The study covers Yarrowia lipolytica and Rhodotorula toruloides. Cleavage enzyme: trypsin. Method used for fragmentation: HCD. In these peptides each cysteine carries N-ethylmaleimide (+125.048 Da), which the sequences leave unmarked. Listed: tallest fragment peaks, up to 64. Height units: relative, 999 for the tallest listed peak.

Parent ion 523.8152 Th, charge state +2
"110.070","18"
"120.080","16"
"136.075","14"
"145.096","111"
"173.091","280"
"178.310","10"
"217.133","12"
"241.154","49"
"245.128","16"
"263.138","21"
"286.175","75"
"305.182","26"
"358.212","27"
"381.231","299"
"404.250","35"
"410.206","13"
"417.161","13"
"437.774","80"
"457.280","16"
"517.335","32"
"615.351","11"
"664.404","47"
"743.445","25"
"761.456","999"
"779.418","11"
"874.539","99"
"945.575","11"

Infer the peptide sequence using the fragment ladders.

Precursor m/z = 523.8152, charge = 2+, neutral mass = 1045.616 Da.

y ladder, read from the C-terminal end, beginning with water plus a proton (19.018):
y 305.182: +286.164 = an unread stretch
y 404.250: +99.068 = V
y 517.335: +113.085 = L/I
y 664.404: +147.069 = F
y 761.456: +97.052 = P
y 874.539: +113.083 = L/I
y 945.575: +71.036 = A
Last y ion to whole peptide (MH+): 101.05 = T

b ions read from the N-terminal end; the starting point is a proton (1.007):
b2 173.091: +172.084 = possibly A + T
b3 286.175: +113.084 = L/I

These singly charged ions give only part of the sequence: TALPFLV[286.164]. Read L as L or I.

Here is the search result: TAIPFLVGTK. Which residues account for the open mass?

286.164 Da is GTK, whose residues add up to 286.164.
The peptide's calculated mass is 1045.617 Da.

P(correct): 99%
Assigned peaks: 305.182 = y3 | 404.250 = y4 | 517.335 = y5 | 664.404 = y6 | 761.456 = y7 | 381.231 = y7++ | 874.539 = y8 | 437.774 = y8++ | 945.575 = y9 | 173.091 = b2 | 286.175 = b3 | 743.445 = y7-H2O | 145.096 = a2 | 217.133 = int(PF-CO) | 245.128 = int(PF) | 358.212 = int(IPF) | 457.280 = int(PFLV) | 615.351 = int(PFLVGT) | 120.080 = immonium F